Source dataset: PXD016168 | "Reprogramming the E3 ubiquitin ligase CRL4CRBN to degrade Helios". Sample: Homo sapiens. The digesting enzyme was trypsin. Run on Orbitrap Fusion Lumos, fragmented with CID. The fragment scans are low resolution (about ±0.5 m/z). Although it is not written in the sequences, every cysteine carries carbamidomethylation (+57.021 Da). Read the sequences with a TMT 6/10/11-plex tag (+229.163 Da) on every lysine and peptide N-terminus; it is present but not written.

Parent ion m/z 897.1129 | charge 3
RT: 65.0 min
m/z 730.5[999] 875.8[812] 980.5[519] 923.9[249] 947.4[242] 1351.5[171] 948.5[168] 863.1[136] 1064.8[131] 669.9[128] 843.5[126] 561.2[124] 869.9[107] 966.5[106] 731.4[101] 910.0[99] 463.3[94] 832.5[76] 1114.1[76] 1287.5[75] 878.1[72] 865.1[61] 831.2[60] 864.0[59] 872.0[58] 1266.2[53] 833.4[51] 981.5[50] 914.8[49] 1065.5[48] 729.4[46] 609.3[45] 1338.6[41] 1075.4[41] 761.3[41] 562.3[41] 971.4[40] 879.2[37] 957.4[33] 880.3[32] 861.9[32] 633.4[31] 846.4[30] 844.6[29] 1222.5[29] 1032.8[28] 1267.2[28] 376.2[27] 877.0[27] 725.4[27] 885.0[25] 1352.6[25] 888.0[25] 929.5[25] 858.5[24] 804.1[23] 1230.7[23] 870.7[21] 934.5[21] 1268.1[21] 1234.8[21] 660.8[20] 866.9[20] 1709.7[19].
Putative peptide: SEDSIADQM(ox)EPTCHLPAVSK - almost certain, 99%
Modifications: oxidation on M9
Molecular formula: C107[13C]8H187N27[15N]2O40S2
Share of listed intensity explained: 62%
Backbone bonds with an ion: 13 of 19
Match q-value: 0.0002
From protein: Isoform 2 of Signal-induced proliferation-associated 1-like protein 1 (SIPA1L1, O43166-2)
Residues: 1207-1226
Organism: Homo sapiens
Order not fixed by the main ion series: S1-D3, S4-I5, P11-C13, A17-V18
Fragment assignments:
376.2	y1
463.3	y2
633.4	y4
730.5	y5
843.5	y6
1338.6	y10
669.9	y10++
872.0	y13++
561.2	b3
761.3	b5
832.5	b6
947.4	b7
1075.4	b8
1222.5	b9
1351.5	b10
1709.7	b13
923.9	b14++
660.8	y10-H2O++
863.1	y13-H2O++
846.4	b13-H2O++
914.8	b14-H2O++
971.4	b15-H2O++
980.5	y7 or b15++
1064.8	b17++ or y17++
731.4	y5 M+1
833.4	b6 M+1
844.6	y6 M+1
948.5	b7 M+1
1352.6	b10 M+1